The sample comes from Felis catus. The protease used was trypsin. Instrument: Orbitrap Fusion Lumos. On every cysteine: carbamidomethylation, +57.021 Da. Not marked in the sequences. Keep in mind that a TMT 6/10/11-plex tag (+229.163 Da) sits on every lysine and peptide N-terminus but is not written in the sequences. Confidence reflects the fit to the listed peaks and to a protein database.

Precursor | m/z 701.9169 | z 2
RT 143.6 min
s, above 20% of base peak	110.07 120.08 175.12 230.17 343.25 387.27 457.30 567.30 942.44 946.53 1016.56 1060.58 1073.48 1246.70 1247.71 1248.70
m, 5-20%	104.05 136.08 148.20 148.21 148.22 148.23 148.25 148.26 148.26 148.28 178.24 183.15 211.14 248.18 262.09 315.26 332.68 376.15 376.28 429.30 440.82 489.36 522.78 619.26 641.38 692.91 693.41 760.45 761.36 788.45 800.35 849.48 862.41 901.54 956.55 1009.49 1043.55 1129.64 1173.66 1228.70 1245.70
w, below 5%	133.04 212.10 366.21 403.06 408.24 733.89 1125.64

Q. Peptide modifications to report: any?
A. No modifications to list.

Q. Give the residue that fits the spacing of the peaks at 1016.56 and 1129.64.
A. The gap comes to 113.08. The residue that fits is leucine or isoleucine (L/I), residue mass 113.08.

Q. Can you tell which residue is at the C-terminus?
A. The residue is arginine (R).

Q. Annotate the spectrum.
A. 175.12: y1 +R; 387.27: y3 +LV; 849.48: y7; 946.53: y8 +P; 1060.58: y9 +N; 343.25: b1 +L; 457.30: b2 +N; 641.38: b4 +PS; 788.45: b5 +F; 901.54: b6 +L; 1016.56: b7 +D; 1129.64: b8 +L; 1043.55: y9-NH3; 315.26: a1; 429.30: a2; 760.45: a5; 692.91: precursor-H2O(2+); 693.41: precursor-NH3(2+); 120.08: Imm-F; 230.17: tag ion

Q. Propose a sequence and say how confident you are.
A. LNPSFLDLVR
Estimated confidence: 0.99
Other possibilities: n/a

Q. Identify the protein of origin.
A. Major facilitator superfamily (MFS) profile domain-containing protein (SLC22A2, A0ABI7ZIT1), residues 330 to 339.

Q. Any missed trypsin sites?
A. It has none.